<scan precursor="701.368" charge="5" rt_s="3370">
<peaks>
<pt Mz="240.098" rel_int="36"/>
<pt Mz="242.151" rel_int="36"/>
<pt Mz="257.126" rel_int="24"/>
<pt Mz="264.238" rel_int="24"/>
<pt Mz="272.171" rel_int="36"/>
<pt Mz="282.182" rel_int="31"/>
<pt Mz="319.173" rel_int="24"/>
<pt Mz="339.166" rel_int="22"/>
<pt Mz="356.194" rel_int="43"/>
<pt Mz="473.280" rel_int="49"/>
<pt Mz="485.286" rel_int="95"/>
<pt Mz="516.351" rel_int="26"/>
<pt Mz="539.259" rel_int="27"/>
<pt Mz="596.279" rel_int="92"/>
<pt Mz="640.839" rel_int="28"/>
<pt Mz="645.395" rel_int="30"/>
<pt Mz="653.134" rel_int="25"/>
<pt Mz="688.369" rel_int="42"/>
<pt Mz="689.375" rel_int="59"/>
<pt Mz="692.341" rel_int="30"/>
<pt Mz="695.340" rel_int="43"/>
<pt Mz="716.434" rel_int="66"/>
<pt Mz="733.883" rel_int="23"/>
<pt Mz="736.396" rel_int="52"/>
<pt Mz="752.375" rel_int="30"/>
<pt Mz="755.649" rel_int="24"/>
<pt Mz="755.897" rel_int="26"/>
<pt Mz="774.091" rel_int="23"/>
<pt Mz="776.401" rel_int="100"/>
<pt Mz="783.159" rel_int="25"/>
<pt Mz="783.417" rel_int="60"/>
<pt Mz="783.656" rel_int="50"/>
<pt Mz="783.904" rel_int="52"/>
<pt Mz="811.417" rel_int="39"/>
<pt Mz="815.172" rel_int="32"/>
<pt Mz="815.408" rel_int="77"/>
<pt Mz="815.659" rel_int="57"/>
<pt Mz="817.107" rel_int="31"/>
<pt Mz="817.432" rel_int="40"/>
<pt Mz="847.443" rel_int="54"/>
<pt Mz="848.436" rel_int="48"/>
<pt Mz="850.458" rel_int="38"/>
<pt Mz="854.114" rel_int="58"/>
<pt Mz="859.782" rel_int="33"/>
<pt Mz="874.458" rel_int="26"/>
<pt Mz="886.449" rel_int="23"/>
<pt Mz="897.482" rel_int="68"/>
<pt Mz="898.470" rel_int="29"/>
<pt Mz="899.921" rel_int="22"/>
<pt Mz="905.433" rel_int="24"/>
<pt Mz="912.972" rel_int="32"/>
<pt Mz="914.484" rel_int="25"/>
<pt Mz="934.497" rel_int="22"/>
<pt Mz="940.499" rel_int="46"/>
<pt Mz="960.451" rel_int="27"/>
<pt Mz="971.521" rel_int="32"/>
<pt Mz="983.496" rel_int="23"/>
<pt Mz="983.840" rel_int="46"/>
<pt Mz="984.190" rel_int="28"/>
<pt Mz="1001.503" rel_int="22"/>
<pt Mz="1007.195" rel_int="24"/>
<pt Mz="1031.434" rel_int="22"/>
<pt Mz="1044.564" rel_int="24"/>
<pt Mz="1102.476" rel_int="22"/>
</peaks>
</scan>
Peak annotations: 516.35 -> y4; 645.40 -> y5; 716.43 -> y6; 850.46 -> y14(2+); 914.48 -> y15(2+); 736.40 -> y18(3+); 774.09 -> y19(3+); 817.11 -> y20(3+); 859.78 -> y21(3+); 897.48 -> y22(3+); 940.50 -> y23(3+); 1007.20 -> y25(3+); 356.19 -> b3; 339.17 -> b3-NH3
Hits:
1. LNQQAEELQEIHEIQLQEKEQEVAELKQK, probability 0.99
Mods: none | Intensity explained: 22% | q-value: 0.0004 | Neutral mass: 3501.804 Da | Order not fixed by the main ion series: L1-Q3, A5-E6, H12-I14, L16-V23, L26-K29

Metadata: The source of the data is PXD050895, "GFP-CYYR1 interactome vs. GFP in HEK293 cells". Origin (species): Homo sapiens. Conditions of this sample: strain: HEK293; material: cell lysate; extract: GFP-Trap affinity pull-down. enzyme=trypsin. Instrument = Q Exactive HF-X; fragmentation = HCD.